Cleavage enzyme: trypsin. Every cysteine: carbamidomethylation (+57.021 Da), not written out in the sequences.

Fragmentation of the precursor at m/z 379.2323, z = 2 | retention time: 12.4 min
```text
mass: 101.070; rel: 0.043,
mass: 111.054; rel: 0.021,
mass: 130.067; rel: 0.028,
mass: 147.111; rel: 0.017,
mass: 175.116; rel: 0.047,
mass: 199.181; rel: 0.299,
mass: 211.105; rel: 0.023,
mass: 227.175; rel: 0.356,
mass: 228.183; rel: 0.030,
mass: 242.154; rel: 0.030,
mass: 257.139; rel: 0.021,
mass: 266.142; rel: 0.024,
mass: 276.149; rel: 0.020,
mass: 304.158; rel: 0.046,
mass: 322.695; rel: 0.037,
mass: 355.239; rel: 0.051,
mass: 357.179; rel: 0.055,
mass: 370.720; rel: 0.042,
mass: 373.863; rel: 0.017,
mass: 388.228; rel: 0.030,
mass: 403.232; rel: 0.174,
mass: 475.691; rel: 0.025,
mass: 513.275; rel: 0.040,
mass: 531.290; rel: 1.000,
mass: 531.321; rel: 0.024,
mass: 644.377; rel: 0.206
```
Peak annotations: 175.116 y1, 403.232 y3, 531.290 y5, 644.377 y6, 322.695 y6++, 227.175 b2, 355.239 b4, 513.275 y5-H2O, 257.139 y5-H2O++, 199.181 a2, 370.720 precursor-NH3++, 357.179 internal AGLD
Peptide call: LLAGLDR, very likely, 90%
Mods: none
Molecular formula: C33H60N10O10
Calculated monoisotopic mass: 756.4494 Da
Error: +0.9 ppm
Explained intensity: 86%
Neutral mass: 756.450 Da